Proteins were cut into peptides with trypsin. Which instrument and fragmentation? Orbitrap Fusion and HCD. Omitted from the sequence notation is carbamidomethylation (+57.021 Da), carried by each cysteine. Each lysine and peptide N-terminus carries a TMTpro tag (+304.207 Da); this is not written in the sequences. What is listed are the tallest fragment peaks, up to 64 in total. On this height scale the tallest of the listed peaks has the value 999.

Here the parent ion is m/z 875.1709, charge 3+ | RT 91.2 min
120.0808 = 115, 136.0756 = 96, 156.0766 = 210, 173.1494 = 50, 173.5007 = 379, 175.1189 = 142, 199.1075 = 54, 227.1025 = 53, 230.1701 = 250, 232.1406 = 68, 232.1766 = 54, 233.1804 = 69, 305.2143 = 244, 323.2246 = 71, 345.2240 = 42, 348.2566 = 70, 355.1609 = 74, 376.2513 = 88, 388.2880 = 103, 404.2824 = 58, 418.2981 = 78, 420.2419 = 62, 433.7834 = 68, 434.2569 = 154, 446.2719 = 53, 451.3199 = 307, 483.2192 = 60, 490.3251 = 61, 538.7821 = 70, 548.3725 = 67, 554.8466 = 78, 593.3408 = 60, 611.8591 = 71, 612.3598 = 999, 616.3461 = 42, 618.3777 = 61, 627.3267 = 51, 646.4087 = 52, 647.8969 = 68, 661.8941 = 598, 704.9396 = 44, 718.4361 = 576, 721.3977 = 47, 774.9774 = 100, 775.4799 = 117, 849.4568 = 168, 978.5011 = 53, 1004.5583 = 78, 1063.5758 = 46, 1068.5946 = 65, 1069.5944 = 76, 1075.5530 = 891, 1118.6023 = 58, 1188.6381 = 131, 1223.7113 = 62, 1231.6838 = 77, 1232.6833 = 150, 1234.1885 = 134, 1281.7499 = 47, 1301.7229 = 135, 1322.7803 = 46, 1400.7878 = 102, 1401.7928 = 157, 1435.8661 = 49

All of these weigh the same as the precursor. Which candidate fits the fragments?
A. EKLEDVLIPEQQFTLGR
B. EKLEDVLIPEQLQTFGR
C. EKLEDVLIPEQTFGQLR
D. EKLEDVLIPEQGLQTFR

Chosen: A (EKLEDVLIPEQQFTLGR). Matched b and y ion counts: 23 for A, 20 for B, 19 for C and 19 for D.

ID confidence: 0.99
Fragment assignments: immonium F (120.0808) | y1 (175.1189) | internal PE-CO (199.1075) | internal PE (227.1025) | y2 (232.1406) | tag ion (305.2143) | y3 (345.2240) | internal PEQ (355.1609) | b2^2+ (433.7834) | b1 (434.2569) | y4 (446.2719) | internal PEQQ (483.2192) | b3^2+ (490.3251) | b4^2+ (554.8466) | y5 (593.3408) | b5^2+ (612.3598) | b6^2+ (661.8941) | b7^2+ (718.4361) | y6 (721.3977) | b8^2+ (774.9774) | b8^2+ isotope (775.4799) | y7 (849.4568) | y8 (978.5011) | y9 (1075.5530) | y10 (1188.6381) | b5 (1223.7113) | y11 (1301.7229) | b6 (1322.7803) | y12 (1400.7878) | y12 isotope (1401.7928) | b7 (1435.8661)